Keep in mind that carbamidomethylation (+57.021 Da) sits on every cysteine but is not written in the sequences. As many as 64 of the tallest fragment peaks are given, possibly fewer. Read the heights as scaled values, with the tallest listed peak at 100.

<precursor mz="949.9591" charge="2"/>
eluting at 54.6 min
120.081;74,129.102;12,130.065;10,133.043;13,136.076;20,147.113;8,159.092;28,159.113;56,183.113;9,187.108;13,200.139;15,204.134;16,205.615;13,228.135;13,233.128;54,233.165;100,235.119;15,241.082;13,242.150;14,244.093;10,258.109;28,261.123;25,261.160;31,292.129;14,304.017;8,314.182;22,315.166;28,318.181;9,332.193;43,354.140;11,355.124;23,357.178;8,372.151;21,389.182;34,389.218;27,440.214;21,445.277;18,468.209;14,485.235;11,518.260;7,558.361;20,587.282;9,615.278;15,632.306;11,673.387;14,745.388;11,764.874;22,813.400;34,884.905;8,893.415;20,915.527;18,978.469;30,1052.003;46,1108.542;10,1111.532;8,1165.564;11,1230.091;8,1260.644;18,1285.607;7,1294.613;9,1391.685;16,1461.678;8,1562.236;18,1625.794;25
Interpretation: ICPHMTEDNKDLIQGK (confident)
PTMs: only the fixed ones
Chemical formula: C79H131N23O27S2
Theoretical neutral mass: 1897.9026 Da
Precursor error: +0.5 ppm
Cleavages seen: 12 of 15
Species: Homo sapiens
Measured neutral mass: 1897.904 Da
Peak assignments:
129.102	y1-H2O
133.043	immonium C(cam)
147.113	y1
187.108	y2-NH3
204.134	y2
314.182	y3-H2O
315.166	y3-NH3
332.193	y3
445.277	y4
558.361	y5
673.387	y6
764.874	y13^2
813.400	y14^2
884.905	y15-NH3^2
893.415	y15^2
915.527	y8
1260.644	y11
1391.685	y12
1625.794	y14

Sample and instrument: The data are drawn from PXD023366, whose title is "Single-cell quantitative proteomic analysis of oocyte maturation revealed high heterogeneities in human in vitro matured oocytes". The sample under study is from Homo sapiens. Experimental condition: material: oocyte (single cell); time: metaphase II; treatment: in vivo maturation. Digestion was done with trypsin. For these measurements the instrument was Q Exactive HF and fragmentation was done by HCD.